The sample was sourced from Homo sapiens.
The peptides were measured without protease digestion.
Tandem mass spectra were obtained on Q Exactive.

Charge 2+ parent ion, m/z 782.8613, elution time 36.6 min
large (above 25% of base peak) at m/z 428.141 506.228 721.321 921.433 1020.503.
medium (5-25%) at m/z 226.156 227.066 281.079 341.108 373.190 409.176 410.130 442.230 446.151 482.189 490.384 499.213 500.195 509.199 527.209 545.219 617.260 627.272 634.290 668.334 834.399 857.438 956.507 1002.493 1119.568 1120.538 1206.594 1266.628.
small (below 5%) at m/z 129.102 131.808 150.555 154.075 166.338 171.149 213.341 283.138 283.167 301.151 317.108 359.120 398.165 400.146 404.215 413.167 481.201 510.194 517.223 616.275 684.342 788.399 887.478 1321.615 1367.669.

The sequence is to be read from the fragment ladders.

From precursor m/z 782.8613 and charge 2+, the neutral mass comes to 1563.708 Da.

y ions: C-terminus first, starting mass water plus a proton (19.018):
y2 281.079: +262.061 = a gap, perhaps D + M(+15.99), or M + M
y3 409.176: +128.097 = K
y4 506.228: +97.052 = P
y5 634.290: +128.062 = Q
y6 721.321: +87.031 = S
y7 834.399: +113.078 = L/I
y8 921.433: +87.034 = S
y9 1020.503: +99.070 = V
y10 1119.568: +99.065 = V
y11 1206.594: +87.026 = S
Spacing between the final y ion and MH+: 358.12 = a gap (residues unknown)

The b ladder begins at 1.007 (a proton) and is read from the N-terminus:
b? 359.120: +358.113 = a gap (residues unknown)
b? 446.151: +87.031 = S
b? 545.219: +99.068 = V

What the steps support is <gap 358.113>SVVSLSQPK<gap 262.061>; they leave the rest open. Any L could be I.

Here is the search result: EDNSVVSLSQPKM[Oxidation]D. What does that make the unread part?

- EDN: calculated 358.112, observed 358.113
- M[Oxidation]D: calculated 262.062, observed 262.061
Whole peptide: calculated 1563.709 Da, measured 1563.708.

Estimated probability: 99%
Peak labels:
506.228	y4
1020.503	y9
921.433	y8
428.141	b4-H2O
721.321	y6
857.438	y8-CH4SO
527.209	b5-H2O
956.507	y9-CH4SO
442.230	y4-CH4SO
226.156	PK internal
545.219	b5
281.079	y2
617.260	y5-NH3
341.108	b3-H2O
834.399	y7
1119.568	y10
446.151	b4
1206.594	y11
1002.493	y9-H2O
373.190	PKM[Oxidation] internal
1266.628	b12-H2O
227.066	b2-H2O
634.290	y5
409.176	y3
1367.669	b13-CH4SO
359.120	b3
517.223	a5
283.138	NSV-H2O internal
616.275	y5-H2O
317.108	DNS internal
301.151	NSV internal